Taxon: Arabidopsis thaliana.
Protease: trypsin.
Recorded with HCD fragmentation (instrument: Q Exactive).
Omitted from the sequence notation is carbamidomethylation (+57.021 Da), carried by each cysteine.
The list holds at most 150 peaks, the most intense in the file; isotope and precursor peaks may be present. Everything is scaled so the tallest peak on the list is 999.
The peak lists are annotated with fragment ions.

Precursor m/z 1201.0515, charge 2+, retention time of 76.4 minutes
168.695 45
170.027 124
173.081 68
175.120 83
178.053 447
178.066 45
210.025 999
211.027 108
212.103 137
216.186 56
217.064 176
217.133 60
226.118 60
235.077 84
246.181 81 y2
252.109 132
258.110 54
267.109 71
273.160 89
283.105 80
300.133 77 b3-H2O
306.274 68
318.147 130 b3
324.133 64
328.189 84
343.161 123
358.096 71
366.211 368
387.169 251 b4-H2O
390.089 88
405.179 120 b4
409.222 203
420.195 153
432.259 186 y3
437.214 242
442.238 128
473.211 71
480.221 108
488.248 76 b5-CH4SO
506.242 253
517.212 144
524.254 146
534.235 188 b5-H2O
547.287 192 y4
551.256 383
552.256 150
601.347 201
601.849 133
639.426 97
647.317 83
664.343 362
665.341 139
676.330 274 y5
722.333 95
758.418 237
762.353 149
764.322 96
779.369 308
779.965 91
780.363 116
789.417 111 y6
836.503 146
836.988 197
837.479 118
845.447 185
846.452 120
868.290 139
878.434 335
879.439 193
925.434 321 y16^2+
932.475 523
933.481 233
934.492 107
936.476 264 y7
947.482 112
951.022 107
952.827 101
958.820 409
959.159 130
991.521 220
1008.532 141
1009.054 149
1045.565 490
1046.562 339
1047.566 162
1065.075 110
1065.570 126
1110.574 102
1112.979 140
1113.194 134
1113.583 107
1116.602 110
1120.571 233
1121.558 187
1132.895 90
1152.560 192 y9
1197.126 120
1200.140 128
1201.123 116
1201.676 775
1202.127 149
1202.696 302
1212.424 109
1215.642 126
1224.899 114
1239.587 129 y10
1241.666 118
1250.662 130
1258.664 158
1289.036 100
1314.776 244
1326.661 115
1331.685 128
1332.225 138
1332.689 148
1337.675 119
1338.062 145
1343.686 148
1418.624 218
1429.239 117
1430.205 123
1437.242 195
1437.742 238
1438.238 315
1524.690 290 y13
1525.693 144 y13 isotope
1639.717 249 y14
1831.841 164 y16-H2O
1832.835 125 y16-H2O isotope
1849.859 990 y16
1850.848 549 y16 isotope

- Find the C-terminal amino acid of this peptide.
  It is lysine (K).

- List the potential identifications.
  GLM(+15.99)SFPLDGNNSTDFIEDWVK 99%